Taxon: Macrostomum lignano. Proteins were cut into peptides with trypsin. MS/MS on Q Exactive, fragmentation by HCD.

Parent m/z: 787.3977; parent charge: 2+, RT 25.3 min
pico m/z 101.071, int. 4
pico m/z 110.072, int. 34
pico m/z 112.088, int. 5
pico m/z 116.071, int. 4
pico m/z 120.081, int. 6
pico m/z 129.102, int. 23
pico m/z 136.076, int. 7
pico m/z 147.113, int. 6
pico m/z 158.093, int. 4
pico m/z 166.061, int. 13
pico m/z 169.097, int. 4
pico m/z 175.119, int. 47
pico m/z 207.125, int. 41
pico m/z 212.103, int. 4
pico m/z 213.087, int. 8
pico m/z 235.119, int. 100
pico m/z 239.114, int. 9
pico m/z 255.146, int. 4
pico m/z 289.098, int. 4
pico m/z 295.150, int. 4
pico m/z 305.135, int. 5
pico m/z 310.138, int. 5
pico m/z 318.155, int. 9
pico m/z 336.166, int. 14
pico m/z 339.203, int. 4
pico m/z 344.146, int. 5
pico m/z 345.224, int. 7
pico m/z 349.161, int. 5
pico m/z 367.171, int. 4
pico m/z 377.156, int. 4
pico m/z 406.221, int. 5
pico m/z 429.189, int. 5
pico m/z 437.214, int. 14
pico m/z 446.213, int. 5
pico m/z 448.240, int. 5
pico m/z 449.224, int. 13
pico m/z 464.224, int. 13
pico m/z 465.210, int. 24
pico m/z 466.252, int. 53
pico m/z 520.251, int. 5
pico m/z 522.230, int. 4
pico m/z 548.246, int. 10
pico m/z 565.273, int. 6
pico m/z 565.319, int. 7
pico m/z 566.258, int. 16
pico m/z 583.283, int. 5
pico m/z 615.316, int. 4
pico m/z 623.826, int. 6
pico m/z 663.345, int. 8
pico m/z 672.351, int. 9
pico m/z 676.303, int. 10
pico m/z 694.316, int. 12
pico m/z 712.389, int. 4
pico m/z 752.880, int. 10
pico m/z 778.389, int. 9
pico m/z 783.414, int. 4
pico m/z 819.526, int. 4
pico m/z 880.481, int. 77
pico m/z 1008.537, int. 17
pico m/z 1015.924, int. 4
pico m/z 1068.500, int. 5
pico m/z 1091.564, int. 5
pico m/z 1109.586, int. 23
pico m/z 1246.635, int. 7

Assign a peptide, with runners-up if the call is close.
(ac)-STPHTQPAFVPGHR (prob. 99%)

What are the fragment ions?
235.119  PH internal
880.481  y8
466.252  y4
175.119  y1
207.125  PH-CO internal
110.072  immonium H
465.210  b4
1109.586  y10
1008.537  y9
566.258  b5
437.214  a4
336.166  TPH internal
449.224  y4-NH3
464.224  PHTQ internal
694.316  b6
676.303  b6-H2O
548.246  b5-H2O
778.389  parent-H2O++
318.155  TPH-H2O internal
239.114  HT internal
672.351  y12++
213.087  b2-H2O
663.345  y12-H2O++
1246.635  y11
565.319  y5
623.826  y11++
120.081  immonium F
310.138  b3-H2O
349.161  HTQ-H2O internal
112.088  immonium R-NH3
448.240  y4-H2O
295.150  y2-NH3
712.389  y6
169.097  PA internal
158.093  y1-NH3
367.171  HTQ internal
615.316  y11-NH3++
101.071  immonium Q

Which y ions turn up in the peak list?
y1, y4, y5, y6, y8, y9, y10, y11 and y12.

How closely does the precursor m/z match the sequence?
theoretical_mz=787.3971; error=+0.7 ppm.